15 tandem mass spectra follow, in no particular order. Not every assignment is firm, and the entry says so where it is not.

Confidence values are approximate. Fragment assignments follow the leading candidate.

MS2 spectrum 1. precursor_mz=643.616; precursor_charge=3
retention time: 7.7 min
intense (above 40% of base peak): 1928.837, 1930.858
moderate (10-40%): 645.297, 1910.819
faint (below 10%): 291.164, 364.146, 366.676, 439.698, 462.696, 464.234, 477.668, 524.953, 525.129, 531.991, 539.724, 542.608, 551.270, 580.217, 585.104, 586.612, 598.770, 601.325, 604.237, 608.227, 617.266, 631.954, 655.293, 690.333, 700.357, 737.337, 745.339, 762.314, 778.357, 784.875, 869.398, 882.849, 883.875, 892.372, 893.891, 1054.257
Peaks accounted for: y4+ at 464.234, y5+ +S at 551.270, y6+ +H(+57.02) at 745.339, b6+ at 778.357, b14-H2O++ at 882.849, precursor+ at 1928.837
Top candidate: RQQYSDQDYH(+57.02)SSTEK (prob. 35%) or none of these (prob. 65%)

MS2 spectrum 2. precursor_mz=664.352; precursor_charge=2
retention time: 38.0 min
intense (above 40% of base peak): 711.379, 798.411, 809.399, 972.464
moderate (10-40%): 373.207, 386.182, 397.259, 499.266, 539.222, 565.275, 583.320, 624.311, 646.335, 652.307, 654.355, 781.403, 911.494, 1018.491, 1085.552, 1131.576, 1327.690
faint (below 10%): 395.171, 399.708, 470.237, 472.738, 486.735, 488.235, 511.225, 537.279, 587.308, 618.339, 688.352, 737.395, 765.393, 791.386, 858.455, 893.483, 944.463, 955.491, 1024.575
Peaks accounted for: y3+ +PEK at 373.207, y4+ +D at 488.235, y5+ +V at 587.308, y6+ +T at 688.352, y8+ +GL at 858.455, y9+ +C(+57.02) at 1018.491, y10+ +L at 1131.576, b4+ at 470.237, b9+ at 955.491, precursor+ at 1327.690
Top candidate: PVLC(+57.02)GLTVDPEK (prob. 90%)

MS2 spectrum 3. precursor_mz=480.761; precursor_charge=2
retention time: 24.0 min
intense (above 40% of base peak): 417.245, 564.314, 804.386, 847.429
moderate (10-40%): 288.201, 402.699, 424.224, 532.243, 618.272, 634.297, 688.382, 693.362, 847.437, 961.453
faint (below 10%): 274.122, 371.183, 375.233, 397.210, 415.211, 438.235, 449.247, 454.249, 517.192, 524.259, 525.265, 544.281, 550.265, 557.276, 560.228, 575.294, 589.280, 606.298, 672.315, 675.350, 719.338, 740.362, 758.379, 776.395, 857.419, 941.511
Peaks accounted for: y2+ +LR at 288.201, y3+ +E at 417.245, y4+ +F at 564.314, y5+ +E at 693.362, y6+ +T(-18.01) at 776.395, y7+ +A at 847.429, y7++ at 424.224, b4+ at 397.210, b5+ +F at 544.281, y5-H2O+ at 675.350, y6-H2O+ at 758.379, y7-H2O++ at 415.211
Top candidate: LAT(-18.01)EFELR (prob. 85%) or none of these (prob. 15%)

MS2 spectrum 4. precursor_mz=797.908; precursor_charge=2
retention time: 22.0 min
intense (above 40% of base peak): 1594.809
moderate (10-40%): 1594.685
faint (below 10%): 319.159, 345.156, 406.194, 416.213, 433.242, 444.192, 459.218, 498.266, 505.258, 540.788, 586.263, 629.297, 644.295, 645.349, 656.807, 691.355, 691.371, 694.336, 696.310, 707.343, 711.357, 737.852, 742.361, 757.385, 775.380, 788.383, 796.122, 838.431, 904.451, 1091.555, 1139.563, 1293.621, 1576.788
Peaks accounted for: y3+ +N(+0.98)GK at 319.159, y4+ +S at 406.194, y5+ +V at 505.258, y7+ +SV at 691.355, y8+ +F at 838.431, b4+ at 459.218, b6+ +GQ at 644.295, b7+ +I at 757.385, b8+ +F at 904.451, precursor+ at 1594.809
Top candidate: KDNTGQIFSVVSN(+0.98)GK (prob. 80%) or none of these (prob. 20%)

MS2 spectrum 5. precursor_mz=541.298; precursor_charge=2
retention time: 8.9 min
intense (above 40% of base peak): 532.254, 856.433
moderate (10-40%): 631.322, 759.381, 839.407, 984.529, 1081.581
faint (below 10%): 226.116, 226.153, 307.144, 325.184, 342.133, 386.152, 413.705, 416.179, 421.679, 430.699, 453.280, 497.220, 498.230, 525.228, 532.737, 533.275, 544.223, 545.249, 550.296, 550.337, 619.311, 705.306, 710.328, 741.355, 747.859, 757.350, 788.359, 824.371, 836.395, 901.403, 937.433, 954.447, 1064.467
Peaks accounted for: y2+ +C(+57.02)K at 307.144, y4+ +PQ at 532.254, y5+ +V at 631.322, y6+ +Q at 759.381, y7+ +P at 856.433, y8+ +K at 984.529, b2+ +PK at 226.153, b5+ +PQV at 550.337, y7-NH3+ at 839.407, precursor+ at 1081.581, internal PQ at 226.116, internal PQV at 325.184, internal PQC(+57.02) at 386.152, internal KPQV at 453.280, internal PQVPQ at 550.296, internal PQVPQC(+57.02) at 710.328
Top candidate: PKPQVPQC(+57.02)K (prob. 99%)

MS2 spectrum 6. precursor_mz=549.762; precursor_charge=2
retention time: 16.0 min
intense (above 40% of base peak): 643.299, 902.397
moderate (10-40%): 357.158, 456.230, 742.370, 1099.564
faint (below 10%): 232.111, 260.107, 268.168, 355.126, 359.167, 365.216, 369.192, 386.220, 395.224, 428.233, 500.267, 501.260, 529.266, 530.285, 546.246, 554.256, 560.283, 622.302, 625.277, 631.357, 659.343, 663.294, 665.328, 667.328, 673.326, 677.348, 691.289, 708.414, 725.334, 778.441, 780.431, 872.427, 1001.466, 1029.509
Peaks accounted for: y4+ at 386.220, y5+ +C(+57.02) at 546.246, y6+ +P at 643.299, y7+ +V at 742.370, y8+ +C(+57.02) at 902.397, y9+ +V at 1001.466, b3+ +PVC(+57.02) at 357.158, b4+ +V at 456.230, y4-NH3+ at 369.192, y7-NH3+ at 725.334, a4+ at 428.233, internal VC(+57.02)-CO at 232.111, internal VC(+57.02) at 260.107
Top candidate: PVC(+57.02)VPC(+57.02)PGGR (prob. 99%)

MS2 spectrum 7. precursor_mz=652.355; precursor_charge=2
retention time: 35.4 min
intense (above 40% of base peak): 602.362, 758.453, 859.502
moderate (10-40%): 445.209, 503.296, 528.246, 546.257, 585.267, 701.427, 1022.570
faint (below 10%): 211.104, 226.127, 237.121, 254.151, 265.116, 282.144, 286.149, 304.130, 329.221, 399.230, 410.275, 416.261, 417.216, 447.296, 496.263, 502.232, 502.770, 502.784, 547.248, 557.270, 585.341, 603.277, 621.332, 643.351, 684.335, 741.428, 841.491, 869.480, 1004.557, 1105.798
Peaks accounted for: y3+ +LQR at 416.261, y4+ +S at 503.296, y5+ +V at 602.362, y6+ +V at 701.427, y7+ +G at 758.453, y8+ +T at 859.502, y9+ +Y at 1022.570, b2+ +LN(-17.03) at 211.104, b3+ +A at 282.144, b4+ +Y at 445.209, b5+ +T at 546.257, b6+ +G at 603.277, y2-NH3+ at 286.149, y3-NH3+ at 399.230, y5-NH3+ at 585.341, y7-NH3+ at 741.428, y8-H2O+ at 841.491, y9-H2O+ at 1004.557, y9-H2O++ at 502.784, b3-NH3+ at 265.116, b5-H2O+ at 528.246, b6-H2O+ at 585.267, b7-H2O+ at 684.335, a3+ at 254.151, a4+ at 417.216, precursor-H2O++ at 643.351
Top candidate: LN(-17.03)AYTGVVSLQR (prob. 70%) or none of these (prob. 30%)

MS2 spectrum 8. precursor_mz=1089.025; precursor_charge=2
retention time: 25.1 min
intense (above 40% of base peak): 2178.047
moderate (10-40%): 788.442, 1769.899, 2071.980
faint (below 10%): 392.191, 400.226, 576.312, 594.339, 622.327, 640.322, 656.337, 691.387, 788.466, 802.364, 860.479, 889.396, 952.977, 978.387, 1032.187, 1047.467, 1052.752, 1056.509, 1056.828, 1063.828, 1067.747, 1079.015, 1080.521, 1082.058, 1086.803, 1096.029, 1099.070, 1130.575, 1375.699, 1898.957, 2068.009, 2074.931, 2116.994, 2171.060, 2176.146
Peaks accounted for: y3+ +PQR at 400.226, y5+ +PP at 594.339, y6+ +P at 691.387, y7+ +P at 788.442, y10+ +PC(+71.04)A at 1130.575, y13+ +SSA at 1375.699, y17+ at 1769.899, y18+ +E at 1898.957, b7+ at 802.364, b8+ +S at 889.396, b10+ +SA at 1047.467, precursor-NH3++ at 1080.521
Top candidate: DYEPPSLSSAPC(+71.04)APPPPPQR (prob. 40%) or none of these (prob. 60%)

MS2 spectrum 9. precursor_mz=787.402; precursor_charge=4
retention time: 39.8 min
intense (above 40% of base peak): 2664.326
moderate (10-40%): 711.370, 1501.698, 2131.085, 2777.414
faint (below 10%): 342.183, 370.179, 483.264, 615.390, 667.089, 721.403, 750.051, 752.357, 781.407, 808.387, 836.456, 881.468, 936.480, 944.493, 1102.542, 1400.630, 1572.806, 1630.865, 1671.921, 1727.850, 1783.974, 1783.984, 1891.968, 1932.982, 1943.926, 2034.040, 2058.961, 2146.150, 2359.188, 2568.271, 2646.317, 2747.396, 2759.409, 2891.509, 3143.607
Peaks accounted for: y11+ at 1400.630, y12+ +T at 1501.698, y14+ +LL at 1727.850, y16+ +SE at 1943.926, y17+ +D at 2058.961, y23+ at 2664.326, y24+ +L at 2777.414, b3+ +C(+39.99)LI at 370.179, b4+ +L at 483.264, b19+ at 2131.085, y23-H2O+ at 2646.317, y24-H2O+ at 2759.409, a3+ at 342.183
Top candidate: C(+39.99)LILPARPALDSELLTC(+57.02)HSAEYVEHLR (prob. 40%) or none of these (prob. 60%)

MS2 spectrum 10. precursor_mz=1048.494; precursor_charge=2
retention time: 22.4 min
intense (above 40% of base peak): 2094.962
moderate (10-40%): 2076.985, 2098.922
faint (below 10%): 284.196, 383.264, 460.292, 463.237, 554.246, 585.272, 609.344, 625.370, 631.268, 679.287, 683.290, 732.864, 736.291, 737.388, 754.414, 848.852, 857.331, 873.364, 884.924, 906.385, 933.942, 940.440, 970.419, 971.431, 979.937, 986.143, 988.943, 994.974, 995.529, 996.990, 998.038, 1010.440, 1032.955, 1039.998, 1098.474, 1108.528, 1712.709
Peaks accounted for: y7+ at 971.431, y11++ at 736.291, b3+ +VLA at 284.196, b4+ +V at 383.264, b6+ +NQ at 625.370, b7+ +E at 754.414, y13-NH3++ at 848.852, b7-NH3+ at 737.388, b10-NH3+ at 1108.528
Top candidate: VLAVNQENEQLM(+15.99)EDYER (prob. 40%) or none of these (prob. 60%)

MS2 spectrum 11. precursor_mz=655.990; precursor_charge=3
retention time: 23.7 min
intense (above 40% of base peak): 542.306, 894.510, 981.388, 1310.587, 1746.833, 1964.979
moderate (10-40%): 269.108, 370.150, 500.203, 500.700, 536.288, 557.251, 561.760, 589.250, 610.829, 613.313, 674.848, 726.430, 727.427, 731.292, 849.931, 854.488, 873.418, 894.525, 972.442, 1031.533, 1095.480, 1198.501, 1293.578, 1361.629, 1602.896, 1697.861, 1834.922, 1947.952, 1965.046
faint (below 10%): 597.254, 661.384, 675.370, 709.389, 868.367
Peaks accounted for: y5+ at 542.306, y7+ +AL at 726.430, y8+ +Q at 854.488, y12++ at 674.848, y15+ +TTF at 1697.861, y16+ +H at 1834.922, b2+ +MH at 269.108, b3+ +T at 370.150, b8++ at 500.203, y7-NH3+ at 709.389, b8-H2O+ at 981.388, b11-H2O+ at 1293.578
Top candidate: MHTTFEHDIQALGT(-18.01)QVR (prob. 35%) or none of these (prob. 65%)

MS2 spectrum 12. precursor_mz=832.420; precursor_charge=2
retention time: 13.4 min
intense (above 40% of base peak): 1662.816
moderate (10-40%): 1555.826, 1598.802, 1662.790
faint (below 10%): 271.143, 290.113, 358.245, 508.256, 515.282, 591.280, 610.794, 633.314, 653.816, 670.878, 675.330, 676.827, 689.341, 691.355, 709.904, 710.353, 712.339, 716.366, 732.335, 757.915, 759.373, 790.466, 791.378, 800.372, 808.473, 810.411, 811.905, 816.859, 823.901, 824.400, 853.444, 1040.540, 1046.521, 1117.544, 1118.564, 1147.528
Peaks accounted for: y5+ at 675.330, y9+ at 1046.521, y10+ +A at 1117.544, b14++ at 759.373, precursor-NH3++ at 823.901, precursor-NH3++ 13C at 824.400
Top candidate: LQAAYAGDKAD(+57.02)DIQK (prob. 10%) or LQAAYAGDKADD(+57.02)IQK (prob. 10%) or LQAAYAGDK(+57.02)ADDIQK (prob. 10%) or none of these (prob. 70%)
The site of the modification is ambiguous.

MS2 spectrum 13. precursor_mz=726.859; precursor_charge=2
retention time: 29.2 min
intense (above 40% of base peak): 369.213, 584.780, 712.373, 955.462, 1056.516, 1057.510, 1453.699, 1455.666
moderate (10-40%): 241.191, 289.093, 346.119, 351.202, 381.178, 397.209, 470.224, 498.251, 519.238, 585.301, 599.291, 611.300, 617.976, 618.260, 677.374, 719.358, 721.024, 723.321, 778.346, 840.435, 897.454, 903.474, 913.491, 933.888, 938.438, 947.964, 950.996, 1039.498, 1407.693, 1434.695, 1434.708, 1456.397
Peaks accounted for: y4+ at 599.291, y5+ +I at 712.373, y6+ +Q at 840.435, y7+ +D at 955.462, y8+ +T at 1056.516, y9++ +L at 585.301, b4+ at 397.209, b5+ +T at 498.251, y7-NH3+ at 938.438, y8-NH3+ at 1039.498, y10-NH3++ at 611.300, b7-H2O+ at 723.321, a4+ at 369.213, y8+ 13C at 1057.510
Top candidate: VDS(-18.01)LTDQINFYR (prob. 45%) or VD(-18.01)SLTDQINFYR (prob. 45%)
The site of the modification is ambiguous.

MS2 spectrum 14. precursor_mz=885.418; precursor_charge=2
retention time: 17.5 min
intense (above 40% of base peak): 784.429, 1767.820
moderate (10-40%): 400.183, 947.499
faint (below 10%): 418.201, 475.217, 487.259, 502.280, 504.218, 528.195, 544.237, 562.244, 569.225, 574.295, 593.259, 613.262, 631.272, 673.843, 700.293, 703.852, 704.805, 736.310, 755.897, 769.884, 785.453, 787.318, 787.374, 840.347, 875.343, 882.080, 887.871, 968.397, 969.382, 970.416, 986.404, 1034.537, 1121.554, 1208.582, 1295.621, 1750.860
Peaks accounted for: y5+ at 487.259, y6+ +S at 574.295, y8+ +PI at 784.429, y9+ +Y at 947.499, y10+ +S at 1034.537, y11+ +S at 1121.554, y12+ +S at 1208.582, y13+ +S at 1295.621, y16++ +SVG at 769.884, b4+ at 418.201, b5+ +G at 475.217, b6+ +S at 562.244, b8+ +SS at 736.310, b10+ +SY at 986.404, b4-H2O+ at 400.183, b6-H2O+ at 544.237, b7-H2O+ at 631.272, b10-H2O+ at 968.397
Top candidate: (+57.02)-SSSVGSSSSYPISSAGPR (prob. 65%) or none of these (prob. 35%)

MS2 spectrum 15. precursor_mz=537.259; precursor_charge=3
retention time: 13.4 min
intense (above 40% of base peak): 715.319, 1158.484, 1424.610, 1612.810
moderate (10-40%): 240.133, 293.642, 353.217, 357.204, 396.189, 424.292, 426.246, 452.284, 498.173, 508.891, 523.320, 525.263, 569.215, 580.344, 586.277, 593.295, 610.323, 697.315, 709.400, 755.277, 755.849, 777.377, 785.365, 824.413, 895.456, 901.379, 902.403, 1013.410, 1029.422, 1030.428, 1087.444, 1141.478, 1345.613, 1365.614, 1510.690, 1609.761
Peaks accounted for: y4+ at 426.246, y5+ +C(+57.02) at 586.277, y5++ at 293.642, y6+ +E at 715.319, y8+ +DA at 901.379, y9+ +E at 1030.428, y10+ +G at 1087.444, y11+ +A at 1158.484, y15+ at 1510.690, y15++ at 755.849, b4+ at 353.217, b5+ +V at 452.284, b6+ +A at 523.320, b7+ +G at 580.344, b9+ +ED at 824.413, b10+ +A at 895.456, y6-H2O+ at 697.315, y9-NH3+ at 1013.410, a5+ at 424.292, precursor+ at 1609.761, internal T(-18.01)GV at 240.133, internal AEC(+57.02)H at 498.173
Top candidate: VLT(-18.01)GVAGEDAEC(+57.02)HAAK (prob. 85%) or none of these (prob. 15%)

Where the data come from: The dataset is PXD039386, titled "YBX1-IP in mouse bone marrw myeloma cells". The sample was sourced from Mus musculus. Conditions of this sample: material: bone marrow myeloma cells; treatment: immunoprecipitation with anti-YBX1 antibody; extract: YBX1 immunoprecipitate, in-gel trypsin digest. The enzyme used for digestion was trypsin. Instrument used: Q Exactive HF. Fragmentation used: CID.